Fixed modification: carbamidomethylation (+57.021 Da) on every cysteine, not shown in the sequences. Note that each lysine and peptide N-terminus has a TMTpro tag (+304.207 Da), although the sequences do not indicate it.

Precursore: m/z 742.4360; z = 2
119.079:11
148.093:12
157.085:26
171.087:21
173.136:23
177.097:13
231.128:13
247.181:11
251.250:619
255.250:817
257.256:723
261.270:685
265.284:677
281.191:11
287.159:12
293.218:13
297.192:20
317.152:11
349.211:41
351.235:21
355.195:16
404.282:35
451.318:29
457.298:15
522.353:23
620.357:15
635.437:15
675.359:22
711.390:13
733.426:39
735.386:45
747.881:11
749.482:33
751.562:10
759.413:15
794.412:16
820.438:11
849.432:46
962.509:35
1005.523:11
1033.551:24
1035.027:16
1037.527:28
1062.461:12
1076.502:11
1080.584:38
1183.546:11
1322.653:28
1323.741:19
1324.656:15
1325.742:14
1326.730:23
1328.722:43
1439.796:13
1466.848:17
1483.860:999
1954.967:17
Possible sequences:
1. VSEDNLAK [fairly confident]
Formula: C52[13C]14H112N12[15N]4O21 | Monoisotopic mass: 1482.8539 Da | Explained intensity: 25% | Backbone bonds with an ion: 6 of 7 | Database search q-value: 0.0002 | Neutral mass: 1482.857 Da
Annotation: 404.28 b1, 451.32 y1, 522.35 y2, 620.36 b3, 635.44 y3, 733.43 prec-H2O++, 735.39 b4, 749.48 y4, 849.43 b5, 962.51 b6, 1033.55 b7, 1080.58 y7, 1483.86 prec

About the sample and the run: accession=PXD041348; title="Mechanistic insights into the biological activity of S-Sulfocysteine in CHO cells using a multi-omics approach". The sample was obtained from Cricetulus griseus. Cell pellets lysed in RIPA, reduced/alkylated, on-bead trypsin digestion (KingFisher), TMTpro 16plex labeling, mixed, high-pH reversed-phase fractionation; nanoLC on Aurora C18 column with timsTOF Pro in DDA-PASEF positive mode. Digest: trypsin. Data acquired on timsTOF Pro.